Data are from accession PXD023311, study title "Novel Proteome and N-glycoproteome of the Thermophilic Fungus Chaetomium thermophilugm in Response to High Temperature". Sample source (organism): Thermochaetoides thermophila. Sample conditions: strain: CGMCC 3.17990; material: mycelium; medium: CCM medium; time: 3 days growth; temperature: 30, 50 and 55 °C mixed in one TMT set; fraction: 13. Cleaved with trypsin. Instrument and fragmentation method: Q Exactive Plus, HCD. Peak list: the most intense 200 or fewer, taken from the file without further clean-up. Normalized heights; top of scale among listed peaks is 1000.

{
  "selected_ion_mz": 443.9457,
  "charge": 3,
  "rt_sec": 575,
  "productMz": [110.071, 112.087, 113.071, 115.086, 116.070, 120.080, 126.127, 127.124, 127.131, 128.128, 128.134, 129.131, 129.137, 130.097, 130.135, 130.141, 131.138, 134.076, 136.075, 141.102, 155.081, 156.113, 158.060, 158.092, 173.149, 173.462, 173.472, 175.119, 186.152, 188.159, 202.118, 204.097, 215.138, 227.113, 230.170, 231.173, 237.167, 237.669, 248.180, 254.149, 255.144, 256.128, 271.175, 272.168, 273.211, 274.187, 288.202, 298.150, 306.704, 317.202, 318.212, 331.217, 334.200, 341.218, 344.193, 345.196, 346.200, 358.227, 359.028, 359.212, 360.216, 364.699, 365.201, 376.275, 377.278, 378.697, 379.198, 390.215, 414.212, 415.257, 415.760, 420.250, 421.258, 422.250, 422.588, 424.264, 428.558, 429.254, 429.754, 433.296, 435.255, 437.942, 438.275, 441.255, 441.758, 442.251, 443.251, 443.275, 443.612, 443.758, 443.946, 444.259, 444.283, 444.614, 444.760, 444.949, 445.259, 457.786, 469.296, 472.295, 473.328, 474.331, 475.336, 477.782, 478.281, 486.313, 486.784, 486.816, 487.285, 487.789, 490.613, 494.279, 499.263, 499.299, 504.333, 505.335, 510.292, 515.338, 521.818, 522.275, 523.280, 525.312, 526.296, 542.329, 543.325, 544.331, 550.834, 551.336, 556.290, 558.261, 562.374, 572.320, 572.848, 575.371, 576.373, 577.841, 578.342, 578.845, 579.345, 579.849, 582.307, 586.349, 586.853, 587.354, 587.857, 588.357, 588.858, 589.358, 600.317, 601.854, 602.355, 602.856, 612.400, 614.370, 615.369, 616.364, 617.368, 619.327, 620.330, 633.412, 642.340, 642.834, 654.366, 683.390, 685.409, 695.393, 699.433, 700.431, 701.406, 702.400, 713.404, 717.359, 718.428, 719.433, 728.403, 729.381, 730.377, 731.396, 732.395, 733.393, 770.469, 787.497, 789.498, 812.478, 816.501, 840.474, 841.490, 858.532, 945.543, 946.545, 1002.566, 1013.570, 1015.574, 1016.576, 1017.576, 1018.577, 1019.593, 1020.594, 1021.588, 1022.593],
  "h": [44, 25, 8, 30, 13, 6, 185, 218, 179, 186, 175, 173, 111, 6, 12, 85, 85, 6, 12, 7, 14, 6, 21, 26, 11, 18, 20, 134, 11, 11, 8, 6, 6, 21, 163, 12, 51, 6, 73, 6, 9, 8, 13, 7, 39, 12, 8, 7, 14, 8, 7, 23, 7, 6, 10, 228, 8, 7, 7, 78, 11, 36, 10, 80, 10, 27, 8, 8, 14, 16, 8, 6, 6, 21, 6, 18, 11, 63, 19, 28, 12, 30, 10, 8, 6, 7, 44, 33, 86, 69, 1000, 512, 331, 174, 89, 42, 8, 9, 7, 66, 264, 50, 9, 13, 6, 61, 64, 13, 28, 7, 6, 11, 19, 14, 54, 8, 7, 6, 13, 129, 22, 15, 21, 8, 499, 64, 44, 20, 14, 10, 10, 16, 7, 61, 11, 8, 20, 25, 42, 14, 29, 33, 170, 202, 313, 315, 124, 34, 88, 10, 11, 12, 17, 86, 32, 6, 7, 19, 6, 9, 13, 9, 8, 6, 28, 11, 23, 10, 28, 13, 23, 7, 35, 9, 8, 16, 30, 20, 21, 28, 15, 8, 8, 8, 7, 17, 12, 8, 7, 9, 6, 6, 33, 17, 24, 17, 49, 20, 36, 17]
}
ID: [TMT6plex]-ELAASRPK[TMT6plex]
Chance of being right: 0.99
Formula: C53[13C]8H106N14[15N]2O16 | Intensity explained: 45% | Cleavages seen: 7 of 7 | Neutral mass: 1328.815 Da | Residues whose order the peaks leave open: none
Matched peaks: 112.09 (R-NH3 immonium) | 126.13 (reporter) | 127.12 (reporter) | 127.13 (reporter) | 128.13 (reporter) | 128.13 (reporter) | 129.13 (reporter) | 129.14 (reporter) | 130.14 (reporter) | 130.14 (reporter) | 131.14 (reporter) | 230.17 (whole tag) | 231.17 (whole tag M+1) | 237.17 (y2²⁺) | 237.67 (y2²⁺ M+1) | 306.70 (y3-NH3²⁺) | 331.22 (a1) | 359.21 (b1) | 360.22 (b1 M+1) | 376.28 (y1) | 377.28 (y1 M+1) | 420.25 (b6-H2O²⁺) | 421.26 (y6-NH3²⁺) | 429.25 (b6²⁺) | 429.75 (b6²⁺ M+1) | 437.94 (precursor-H2O³⁺) | 438.28 (precursor-H2O³⁺ M+1) | 443.95 (precursor³⁺) | 444.28 (precursor³⁺ M+1) | 444.61 (precursor³⁺ M+2) | 444.95 (precursor³⁺ M+3) | 472.30 (b2) | 473.33 (y2) | 474.33 (y2 M+1) | 475.34 (y2 M+2) | 477.78 (b7²⁺) | 478.28 (b7²⁺ M+1) | 486.31 (y7²⁺) | 486.82 (y7²⁺ M+1) | 515.34 (a3) | 612.40 (y3-NH3) | 614.37 (b4) | 615.37 (b4 M+1) | 683.39 (b5-H2O) | 699.43 (y4-NH3) | 700.43 (y4-NH3 M+1) | 701.41 (b5) | 770.47 (y5-NH3) | 787.50 (y5) | 840.47 (b6-NH3) | 858.53 (y6)